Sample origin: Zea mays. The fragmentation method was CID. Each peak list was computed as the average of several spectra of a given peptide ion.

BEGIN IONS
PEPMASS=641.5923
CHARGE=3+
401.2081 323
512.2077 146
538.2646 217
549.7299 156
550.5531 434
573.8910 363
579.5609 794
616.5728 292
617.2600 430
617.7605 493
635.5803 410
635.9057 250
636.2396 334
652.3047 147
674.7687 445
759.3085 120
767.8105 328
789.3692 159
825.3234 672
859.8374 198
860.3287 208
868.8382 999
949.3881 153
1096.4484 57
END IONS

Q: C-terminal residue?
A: That is arginine (R).

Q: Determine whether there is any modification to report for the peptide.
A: Yes. Modification list: deamidation on N4 and carbamidomethylation on C9.

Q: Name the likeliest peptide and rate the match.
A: GESN(deam)WDHFC(cam)HNHPER (99%)

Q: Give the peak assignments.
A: 401.2081 (y(3)), 538.2646 (y(4)), 550.5531 (y(12)+++), 579.5609 (y(13)+++), 617.2600 (y(9)++), 617.7605 (y(9)++ isotope), 635.5803 (prec-H2O+++), 635.9057 (prec-NH3+++), 636.2396 (prec-NH3+++ isotope), 652.3047 (y(5)), 674.7687 (y(10)++), 767.8105 (y(11)++), 789.3692 (y(6)), 825.3234 (y(12)++), 859.8374 (y(13)-H2O++), 860.3287 (y(13)-NH3++), 868.8382 (y(13)++), 949.3881 (y(7)), 1096.4484 (y(8))